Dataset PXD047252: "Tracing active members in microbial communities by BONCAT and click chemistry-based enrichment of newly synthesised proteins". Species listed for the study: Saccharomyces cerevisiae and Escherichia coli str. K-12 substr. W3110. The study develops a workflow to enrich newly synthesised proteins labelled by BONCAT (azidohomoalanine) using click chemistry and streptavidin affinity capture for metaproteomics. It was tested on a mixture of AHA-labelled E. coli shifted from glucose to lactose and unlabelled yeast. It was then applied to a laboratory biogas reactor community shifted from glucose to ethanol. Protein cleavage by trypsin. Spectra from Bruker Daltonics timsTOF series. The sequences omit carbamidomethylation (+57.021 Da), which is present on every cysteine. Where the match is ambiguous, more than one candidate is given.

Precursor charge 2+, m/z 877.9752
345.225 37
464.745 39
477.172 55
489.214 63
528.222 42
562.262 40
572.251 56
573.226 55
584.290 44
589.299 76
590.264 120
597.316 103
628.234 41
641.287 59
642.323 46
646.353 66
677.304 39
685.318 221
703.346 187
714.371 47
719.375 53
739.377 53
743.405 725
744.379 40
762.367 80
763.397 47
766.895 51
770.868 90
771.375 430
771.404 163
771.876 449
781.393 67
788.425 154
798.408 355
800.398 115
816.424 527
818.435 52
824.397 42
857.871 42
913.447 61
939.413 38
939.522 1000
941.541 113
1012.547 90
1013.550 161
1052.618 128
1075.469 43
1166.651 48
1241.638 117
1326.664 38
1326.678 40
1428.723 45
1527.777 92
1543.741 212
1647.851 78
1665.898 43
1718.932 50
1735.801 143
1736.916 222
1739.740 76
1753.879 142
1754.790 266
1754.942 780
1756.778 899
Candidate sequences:
1. LLTTCNIPVPSDVRVA - 0.99
Molecular formula: C76H131N21O24S | Matched intensity: 43% | Bond coverage: 9 of 15 | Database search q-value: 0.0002 | From protein: Phosphoglycerate kinase (pgk, Q8XD03) | Protein positions: 245-260 | Observed mass: 1753.936 Da
Annotation: 345.225 is y3 | 477.172 is int TTCN | 489.214 is int TCNI | 589.299 is b5 | 646.353 is y6 | 703.346 is b6 | 714.371 is y13²⁺ | 743.405 is y7 | 798.408 is b7-H2O | 816.424 is b7 | 939.522 is y9 | 1012.547 is b9 | 1052.618 is y10 | 1166.651 is y11 | 1326.678 is y12 | 1665.898 is b15 | 1754.942 is precursor